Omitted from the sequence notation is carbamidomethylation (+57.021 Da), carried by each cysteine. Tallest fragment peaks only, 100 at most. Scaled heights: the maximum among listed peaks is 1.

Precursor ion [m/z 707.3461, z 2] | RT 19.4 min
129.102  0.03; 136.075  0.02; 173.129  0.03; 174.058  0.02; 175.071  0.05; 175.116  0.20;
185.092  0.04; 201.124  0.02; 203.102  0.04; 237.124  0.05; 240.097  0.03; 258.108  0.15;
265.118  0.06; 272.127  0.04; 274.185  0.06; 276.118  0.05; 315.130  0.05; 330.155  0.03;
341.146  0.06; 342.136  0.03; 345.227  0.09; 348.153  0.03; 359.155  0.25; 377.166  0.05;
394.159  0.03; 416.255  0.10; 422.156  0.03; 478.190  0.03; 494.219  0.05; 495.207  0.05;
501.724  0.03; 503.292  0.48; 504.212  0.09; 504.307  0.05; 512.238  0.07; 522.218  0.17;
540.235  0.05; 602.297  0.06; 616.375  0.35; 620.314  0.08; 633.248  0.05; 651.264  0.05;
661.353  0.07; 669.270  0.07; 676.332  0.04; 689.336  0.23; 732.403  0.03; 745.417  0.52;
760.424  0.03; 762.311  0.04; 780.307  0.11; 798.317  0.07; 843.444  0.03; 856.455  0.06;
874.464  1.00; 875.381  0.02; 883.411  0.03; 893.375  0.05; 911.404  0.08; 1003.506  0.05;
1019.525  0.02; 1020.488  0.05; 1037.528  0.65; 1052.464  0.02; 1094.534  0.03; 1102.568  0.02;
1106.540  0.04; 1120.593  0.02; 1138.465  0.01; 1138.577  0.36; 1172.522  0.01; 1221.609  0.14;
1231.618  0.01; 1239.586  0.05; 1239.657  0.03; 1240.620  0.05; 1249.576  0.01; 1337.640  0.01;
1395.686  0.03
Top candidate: SSTTYEEISAAVR, 0.99
Formula: C59H96N16O24; Theoretical neutral mass: 1412.6783 Da; Bond coverage: 11 of 12; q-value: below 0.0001; Order not shown by the fragments: none
Ions assigned: [(136.075, "immonium Y"), (173.129, "internal-IS-CO"), (175.071, "b2"), (175.116, "y1"), (185.092, "internal-TT-H2O"), (201.124, "internal-IS"), (203.102, "internal-TT"), (237.124, "internal-TY-CO"), (258.108, "b3-H2O"), (265.118, "internal-TY"), (274.185, "y2"), (276.118, "b3"), (345.227, "y3"), (359.155, "b4-H2O"), (377.166, "b4"), (394.159, "internal-TYE"), (416.255, "y4"), (422.156, "internal-YEE"), (495.207, "internal-TTYE"), (503.292, "y5"), (512.238, "a5"), (522.218, "b5-H2O"), (540.235, "b5"), (616.375, "y6"), (620.314, "y11^2"), (651.264, "b6-H2O"), (669.270, "b6"), (745.417, "y7"), (780.307, "b7-H2O"), (798.317, "b7"), (856.455, "y8-H2O"), (874.464, "y8"), (893.375, "b8-H2O"), (911.404, "b8"), (1019.525, "y9-H2O"), (1020.488, "y9-NH3"), (1037.528, "y9"), (1138.577, "y10"), (1221.609, "y11-H2O"), (1239.586, "b12")]

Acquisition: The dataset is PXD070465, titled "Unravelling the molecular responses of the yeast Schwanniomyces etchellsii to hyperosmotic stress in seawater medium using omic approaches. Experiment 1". Enzyme used for proteolysis: trypsin. MS used: TripleTOF 6600+.